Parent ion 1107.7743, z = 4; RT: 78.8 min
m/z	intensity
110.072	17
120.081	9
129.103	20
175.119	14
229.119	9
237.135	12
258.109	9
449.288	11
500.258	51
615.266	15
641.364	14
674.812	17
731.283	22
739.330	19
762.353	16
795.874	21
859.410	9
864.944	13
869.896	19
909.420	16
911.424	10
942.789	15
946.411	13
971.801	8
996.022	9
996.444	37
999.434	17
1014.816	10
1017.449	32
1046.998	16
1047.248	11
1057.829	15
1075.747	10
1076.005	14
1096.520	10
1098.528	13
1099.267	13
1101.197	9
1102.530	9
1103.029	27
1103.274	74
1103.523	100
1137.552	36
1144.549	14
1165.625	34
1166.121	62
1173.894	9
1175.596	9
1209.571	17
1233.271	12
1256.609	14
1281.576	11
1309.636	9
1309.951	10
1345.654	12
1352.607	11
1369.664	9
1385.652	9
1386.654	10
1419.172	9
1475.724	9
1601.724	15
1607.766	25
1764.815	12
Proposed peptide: KDEENDSKAPPHELTEEEKQQILHSEEFLSFFDHSTR isolated at M+1
ID confidence: 90%
Next best: none found
Mods: none
Molecular formula: C192H288N52O69
Bonds covered: 17 of 36
From protein: Cytoplasmic dynein 1 intermediate chain 2 (DYNC1I2, Q13409)
Protein positions: 195-231
Residues whose order the peaks leave open: K1-D6, S7-K8, P10-H12, T15-I22, F28-L29, F32-D33, H34-T36
Annotation:
110.072	17	imm. H
120.081	9	imm. F
129.103	20	unassigned
175.119	14	y1
229.119	9	unassigned
237.135	12	unassigned
258.109	9	unassigned
449.288	11	unassigned
500.258	51	y4
615.266	15	unassigned
641.364	14	unassigned
674.812	17	b12++
731.283	22	b6
739.330	19	b13++
762.353	16	y6
795.874	21	b14++
859.410	9	b22+++
864.944	13	unassigned
869.896	19	y14++
909.420	16	y7
911.424	10	unassigned
942.789	15	b24+++
946.411	13	b8
971.801	8	b25+++
996.022	9	unassigned
996.444	37	unassigned
999.434	17	b9-H2O
1014.816	10	b26+++
1017.449	32	b9
1046.998	16	unassigned
1047.248	11	unassigned
1057.829	15	b27+++
1075.747	10	unassigned
1076.005	14	unassigned
1096.520	10	unassigned
1098.528	13	unassigned
1099.267	13	unassigned
1101.197	9	unassigned
1102.530	9	y18-NH3++
1103.029	27	p-H2O++++
1103.274	74	p-NH3++++
1103.523	100	p-NH3++++ M+1
1137.552	36	y28+++
1144.549	14	b29+++
1165.625	34	unassigned
1166.121	62	unassigned
1173.894	9	unassigned
1175.596	9	unassigned
1209.571	17	unassigned
1233.271	12	unassigned
1256.609	14	y10
1281.576	11	unassigned
1309.636	9	unassigned
1309.951	10	b33+++
1345.654	12	unassigned
1352.607	11	unassigned
1369.664	9	unassigned
1385.652	9	y11
1386.654	10	y11 M+1
1419.172	9	y23++
1475.724	9	y24++
1601.724	15	y13
1607.766	25	unassigned
1764.815	12	unassigned

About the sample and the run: Sample species: Homo sapiens. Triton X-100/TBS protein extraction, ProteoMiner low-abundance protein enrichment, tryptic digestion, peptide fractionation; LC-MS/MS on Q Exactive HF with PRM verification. Experimental condition: material: bladder tissue; method: LC-MS/MS, Q Exactive HF. Peptides were produced with trypsin as the protease. Fragmentation = HCD.